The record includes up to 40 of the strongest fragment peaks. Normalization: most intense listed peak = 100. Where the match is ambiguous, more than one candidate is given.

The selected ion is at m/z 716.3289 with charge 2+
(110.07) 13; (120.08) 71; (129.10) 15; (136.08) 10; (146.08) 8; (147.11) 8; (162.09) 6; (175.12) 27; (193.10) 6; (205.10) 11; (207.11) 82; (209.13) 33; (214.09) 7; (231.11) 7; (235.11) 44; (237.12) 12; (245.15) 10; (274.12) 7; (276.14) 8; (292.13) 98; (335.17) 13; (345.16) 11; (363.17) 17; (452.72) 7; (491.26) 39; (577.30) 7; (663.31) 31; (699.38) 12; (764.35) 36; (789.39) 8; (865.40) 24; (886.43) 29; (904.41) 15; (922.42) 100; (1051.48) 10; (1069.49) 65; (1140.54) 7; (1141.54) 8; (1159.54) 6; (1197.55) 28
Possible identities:
#1 SFGAFGTTGDTNTR (confident, 99%)
Modifications: none | Molecular formula: C60H90N18O23 | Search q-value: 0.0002 | Neutral mass: 1430.643 Da | Order taken from the database: S1-F2, G9-D10, T11-T13
What each peak is:
immonium F 120.08
y1 175.12
internal-FG 205.10
a2 207.11
b2 235.11
b3-H2O 274.12
internal-FGA 276.14
b3 292.13
a4 335.17
b4-H2O 345.16
b4 363.17
y9-H2O++ 452.72
y4 491.26
y6 663.31
y7 764.35
y8 865.40
y9-H2O 904.41
y9 922.42
y10-H2O 1051.48
y10 1069.49
y12 1197.55

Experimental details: The peptides result from digestion with trypsin. Frag. method: HCD.